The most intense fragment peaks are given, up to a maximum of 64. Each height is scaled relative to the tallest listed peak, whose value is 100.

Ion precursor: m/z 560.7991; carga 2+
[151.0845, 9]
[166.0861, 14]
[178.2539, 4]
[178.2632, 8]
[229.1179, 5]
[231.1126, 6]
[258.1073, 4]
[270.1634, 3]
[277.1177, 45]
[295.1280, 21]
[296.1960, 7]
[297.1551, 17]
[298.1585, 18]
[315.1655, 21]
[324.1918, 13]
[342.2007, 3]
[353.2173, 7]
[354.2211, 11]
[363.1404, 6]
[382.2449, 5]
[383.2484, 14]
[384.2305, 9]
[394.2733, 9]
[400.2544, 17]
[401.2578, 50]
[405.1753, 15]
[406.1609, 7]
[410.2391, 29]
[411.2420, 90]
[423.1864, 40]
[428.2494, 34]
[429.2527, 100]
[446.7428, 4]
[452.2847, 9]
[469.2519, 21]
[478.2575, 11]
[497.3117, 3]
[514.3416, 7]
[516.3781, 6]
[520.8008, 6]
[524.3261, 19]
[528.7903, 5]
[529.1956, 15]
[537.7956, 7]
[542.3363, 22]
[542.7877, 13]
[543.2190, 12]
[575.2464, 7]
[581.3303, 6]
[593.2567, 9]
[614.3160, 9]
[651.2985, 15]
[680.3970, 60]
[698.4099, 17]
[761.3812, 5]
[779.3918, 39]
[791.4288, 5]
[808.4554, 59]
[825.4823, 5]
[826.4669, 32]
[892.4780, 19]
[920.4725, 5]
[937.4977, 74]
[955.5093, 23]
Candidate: EVIKEVQEF 99%
Elemental formula: C51H81N11O17
Calculated monoisotopic mass: 1119.5812 Da
Intensity explained: 47%
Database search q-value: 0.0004
From protein: CD9 antigen (CD9, P21926)
Protein positions: 116-124
Organism: Homo sapiens
Precursor neutral mass: 1119.584 Da
Residues whose order the peaks leave open: E1-V2, E5-V6
Identified fragments:
[151.0845, 9] <none>
[166.0861, 14] <y1>
[178.2539, 4] <none>
[178.2632, 8] <none>
[229.1179, 5] <b2>
[231.1126, 6] <none>
[258.1073, 4] <internal QE>
[270.1634, 3] <none>
[277.1177, 45] <y2-H2O>
[295.1280, 21] <y2>
[296.1960, 7] <none>
[297.1551, 17] <none>
[298.1585, 18] <none>
[315.1655, 21] <none>
[324.1918, 13] <b3-H2O>
[342.2007, 3] <b3>
[353.2173, 7] <none>
[354.2211, 11] <none>
[363.1404, 6] <none>
[382.2449, 5] <none>
[383.2484, 14] <none>
[384.2305, 9] <none>
[394.2733, 9] <none>
[400.2544, 17] <none>
[401.2578, 50] <none>
[405.1753, 15] <y3-H2O>
[406.1609, 7] <y3-NH3>
[410.2391, 29] <none>
[411.2420, 90] <none>
[423.1864, 40] <y3>
[428.2494, 34] <none>
[429.2527, 100] <none>
[446.7428, 4] <y7++>
[452.2847, 9] <b4-H2O>
[469.2519, 21] <b8-H2O++>
[478.2575, 11] <b8++>
[497.3117, 3] <none>
[514.3416, 7] <none>
[516.3781, 6] <none>
[520.8008, 6] <none>
[524.3261, 19] <none>
[528.7903, 5] <none>
[529.1956, 15] <none>
[537.7956, 7] <none>
[542.3363, 22] <none>
[542.7877, 13] <none>
[543.2190, 12] <none>
[575.2464, 7] <none>
[581.3303, 6] <b5-H2O>
[593.2567, 9] <none>
[614.3160, 9] <none>
[651.2985, 15] <y5>
[680.3970, 60] <b6-H2O>
[698.4099, 17] <b6>
[761.3812, 5] <y6-H2O>
[779.3918, 39] <y6>
[791.4288, 5] <none>
[808.4554, 59] <b7-H2O>
[825.4823, 5] <none>
[826.4669, 32] <b7>
[892.4780, 19] <y7>
[920.4725, 5] <none>
[937.4977, 74] <b8-H2O>
[955.5093, 23] <b8>

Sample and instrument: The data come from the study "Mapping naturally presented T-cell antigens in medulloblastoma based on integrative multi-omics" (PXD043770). In terms of species, the sample is from Homo sapiens. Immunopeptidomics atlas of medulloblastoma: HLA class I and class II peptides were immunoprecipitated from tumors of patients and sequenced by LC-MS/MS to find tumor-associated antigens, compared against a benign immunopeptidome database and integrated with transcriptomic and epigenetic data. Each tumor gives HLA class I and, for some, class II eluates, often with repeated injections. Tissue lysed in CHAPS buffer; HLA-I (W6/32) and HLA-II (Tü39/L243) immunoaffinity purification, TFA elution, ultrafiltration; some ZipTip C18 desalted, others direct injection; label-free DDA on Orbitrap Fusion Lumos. Sample conditions: material: brain tumor tissue; clinical group: medulloblastoma; extract: HLA class I immunoprecipitation (W6/32). Sample preparation did not include digestion with a protease. Setup: Orbitrap Fusion Lumos, CID.